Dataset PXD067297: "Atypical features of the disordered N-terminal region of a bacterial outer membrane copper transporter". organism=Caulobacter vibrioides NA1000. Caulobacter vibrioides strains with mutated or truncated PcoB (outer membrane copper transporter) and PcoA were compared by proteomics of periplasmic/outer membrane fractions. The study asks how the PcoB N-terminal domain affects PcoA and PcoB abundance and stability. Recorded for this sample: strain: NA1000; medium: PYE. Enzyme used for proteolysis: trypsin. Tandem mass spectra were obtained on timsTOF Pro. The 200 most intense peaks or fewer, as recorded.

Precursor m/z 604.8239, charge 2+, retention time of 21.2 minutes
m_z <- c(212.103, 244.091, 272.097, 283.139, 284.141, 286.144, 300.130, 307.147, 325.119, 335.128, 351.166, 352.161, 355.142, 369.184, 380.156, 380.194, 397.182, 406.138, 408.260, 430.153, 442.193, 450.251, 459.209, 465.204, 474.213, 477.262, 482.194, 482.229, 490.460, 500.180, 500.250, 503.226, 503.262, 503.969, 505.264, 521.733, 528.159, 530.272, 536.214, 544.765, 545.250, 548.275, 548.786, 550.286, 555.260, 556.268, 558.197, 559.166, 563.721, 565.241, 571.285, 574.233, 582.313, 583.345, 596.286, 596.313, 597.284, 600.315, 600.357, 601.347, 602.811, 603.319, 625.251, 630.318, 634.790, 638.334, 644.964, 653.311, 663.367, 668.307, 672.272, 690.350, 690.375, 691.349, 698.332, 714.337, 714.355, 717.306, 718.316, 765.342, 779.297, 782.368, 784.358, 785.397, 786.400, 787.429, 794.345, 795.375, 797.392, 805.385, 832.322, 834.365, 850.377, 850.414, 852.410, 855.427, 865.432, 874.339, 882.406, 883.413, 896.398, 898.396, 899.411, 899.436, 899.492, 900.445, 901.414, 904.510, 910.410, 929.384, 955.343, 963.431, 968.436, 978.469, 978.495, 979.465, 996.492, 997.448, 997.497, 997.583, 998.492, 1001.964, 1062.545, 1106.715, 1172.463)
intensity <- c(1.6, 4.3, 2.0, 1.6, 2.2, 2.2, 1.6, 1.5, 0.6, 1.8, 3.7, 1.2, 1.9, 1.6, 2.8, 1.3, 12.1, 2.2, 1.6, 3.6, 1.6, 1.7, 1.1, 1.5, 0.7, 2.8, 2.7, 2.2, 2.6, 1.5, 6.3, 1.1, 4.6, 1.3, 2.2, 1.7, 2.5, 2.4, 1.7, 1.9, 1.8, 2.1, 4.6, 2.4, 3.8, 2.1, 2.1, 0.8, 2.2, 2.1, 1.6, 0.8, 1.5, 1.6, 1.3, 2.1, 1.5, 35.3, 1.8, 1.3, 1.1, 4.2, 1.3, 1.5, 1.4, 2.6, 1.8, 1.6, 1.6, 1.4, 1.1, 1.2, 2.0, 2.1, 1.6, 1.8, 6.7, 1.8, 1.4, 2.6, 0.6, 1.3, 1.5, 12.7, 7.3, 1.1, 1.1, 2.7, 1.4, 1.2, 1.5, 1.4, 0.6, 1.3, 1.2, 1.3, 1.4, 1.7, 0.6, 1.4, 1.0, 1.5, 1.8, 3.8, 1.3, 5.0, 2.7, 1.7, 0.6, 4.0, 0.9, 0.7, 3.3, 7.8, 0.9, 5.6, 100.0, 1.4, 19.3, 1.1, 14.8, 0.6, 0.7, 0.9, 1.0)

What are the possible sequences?
#1 IVPNANPPVC[+57.0215]K [99%]

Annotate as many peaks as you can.
212.10 int PN | 283.14 int PNA | 300.13 int NAN | 307.15 y2 | 380.19 int ANPP | 397.18 int PNAN | 503.26 y4 | 548.28 y10++ | 596.31 precursor-NH3++ | 600.32 y5 | 714.36 y6 | 785.40 y7 | 786.40 y7 13C | 882.41 y8-NH3 | 899.44 y8 | 996.49 y9 | 997.50 y9 13C | 998.49 y9 13C2 | 1062.55 b10

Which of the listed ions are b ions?
b10.

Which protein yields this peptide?
Translation initiation factor IF-3 (infC, B8H312), residues 53 to 63.

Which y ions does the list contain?
y2, y4, y5, y6, y7, y8, y9 and y10.

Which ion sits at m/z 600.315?
The signal at m/z 600.315 corresponds to y5, namely the last 5 residues (PPVCK), charge 1+.